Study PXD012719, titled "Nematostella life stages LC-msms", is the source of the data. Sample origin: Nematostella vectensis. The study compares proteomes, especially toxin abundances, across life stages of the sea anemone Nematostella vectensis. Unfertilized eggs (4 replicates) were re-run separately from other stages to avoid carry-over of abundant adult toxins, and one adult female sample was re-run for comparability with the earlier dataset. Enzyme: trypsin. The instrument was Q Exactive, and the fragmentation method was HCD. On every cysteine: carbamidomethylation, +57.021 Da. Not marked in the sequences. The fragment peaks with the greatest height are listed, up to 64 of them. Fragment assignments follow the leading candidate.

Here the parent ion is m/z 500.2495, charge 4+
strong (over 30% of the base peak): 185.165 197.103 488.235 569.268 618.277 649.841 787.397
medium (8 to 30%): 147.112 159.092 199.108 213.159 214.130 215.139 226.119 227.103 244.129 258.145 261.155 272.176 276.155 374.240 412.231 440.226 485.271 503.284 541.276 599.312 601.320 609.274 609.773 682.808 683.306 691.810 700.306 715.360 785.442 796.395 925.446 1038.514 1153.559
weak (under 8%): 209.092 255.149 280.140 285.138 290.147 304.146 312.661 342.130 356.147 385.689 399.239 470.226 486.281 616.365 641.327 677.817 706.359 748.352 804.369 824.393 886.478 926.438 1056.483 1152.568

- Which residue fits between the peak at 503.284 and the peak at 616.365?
  The gap amounts to 113.081; the matching residue is leucine or isoleucine (L/I) at residue mass 113.084.

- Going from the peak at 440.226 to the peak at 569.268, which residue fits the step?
  Observed difference: 129.042. Matching residue: glutamate (E). Residue mass: 129.043.

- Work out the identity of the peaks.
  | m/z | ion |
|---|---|
| 569.268 | b5 |
| 649.841 | y10^2 |
| 618.277 | b10^2 |
| 197.103 | b2-NH3 |
| 261.155 | y2 |
| 440.226 | b4 |
| 503.284 | y4 |
| 691.810 | b11^2 |
| 147.112 | y1 |
| 214.130 | b2 |
| 541.276 | a5 |
| 374.240 | y3 |
| 599.312 | y9^2 |
| 715.360 | y11^2 |
| 244.129 | y2-NH3 |
| 485.271 | y4-H2O |
| 683.306 | b11-H2O^2 iso1 |
| 682.808 | b11-H2O^2 |
| 227.103 | internal PE |
| 609.773 | b10-H2O^2 iso1 |
| 199.108 | internal PE-CO |
| 700.306 | b6 |
| 609.274 | b10-H2O^2 |
| 412.231 | a4 |
| 285.138 | b5^2 |
| 926.438 | b15^2 |
| 748.352 | b12^2 |
| 616.365 | y5 |
| 356.147 | internal PEE |
| 209.092 | internal PE-H2O |
| 706.359 | y11-H2O^2 |
| 641.327 | y10-NH3^2 |

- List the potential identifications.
  GRPEEMTYRDFLELNK
How sure: 99%

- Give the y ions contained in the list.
  y1, y2, y3, y4, y5, y9, y10 and y11.

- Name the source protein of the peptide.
  Angiotensin-converting enzyme (NEMVEDRAFT_v1g240958, A7RVF2), residues 114 to 129.

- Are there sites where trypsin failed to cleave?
  Number missed: 1, directly after R9.

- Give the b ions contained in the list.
  b2, b4, b5, b6, b10, b11, b12 and b15.